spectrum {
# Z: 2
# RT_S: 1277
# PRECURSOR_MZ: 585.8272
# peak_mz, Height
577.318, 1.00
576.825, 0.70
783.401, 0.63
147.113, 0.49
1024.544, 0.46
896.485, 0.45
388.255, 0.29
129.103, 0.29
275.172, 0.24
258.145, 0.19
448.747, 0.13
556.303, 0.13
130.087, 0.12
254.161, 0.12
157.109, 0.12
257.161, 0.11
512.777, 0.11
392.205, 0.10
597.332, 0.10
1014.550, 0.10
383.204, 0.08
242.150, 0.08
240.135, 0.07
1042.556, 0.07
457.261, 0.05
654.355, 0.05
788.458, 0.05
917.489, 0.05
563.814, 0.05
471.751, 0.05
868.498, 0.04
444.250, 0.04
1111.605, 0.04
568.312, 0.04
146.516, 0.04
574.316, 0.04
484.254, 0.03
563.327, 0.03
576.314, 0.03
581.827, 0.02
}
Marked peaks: y(1) 147.113, y(2) 275.172, y(3) 388.255, y(5) 574.316, y(7) 788.458, y(8) 917.489, y(9) 1014.550, b(2) 254.161, b(3) 383.204, b(4) 484.254, b(5) 597.332, b(6) 654.355, b(7) 783.401, b(7)++ 392.205, b(8) 896.485, b(8)++ 448.747, b(9) 1024.544, b(9)++ 512.777, y(1)-H2O 129.103, y(1)-NH3 130.087, y(2)-H2O 257.161, y(2)-NH3 258.145, y(5)-H2O 556.303, precursor-H2O++ 576.825, precursor-NH3++ 577.318, LQ internal 242.150
Best hit: RPETLGELQK
Estimated probability: 99%
PTMs: none; Formula: C50H87N15O17; Monoisotopic mass: 1169.6404 Da; Precursor error: -0.5 ppm; Matched intensity: 90%; Cleavages seen: 9 of 9; Observed mass: 1169.640 Da; Order not fixed by the main ion series: none

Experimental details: Sample conditions: run type: standard. Acquired with HCD fragmentation. Material: synthetic peptides.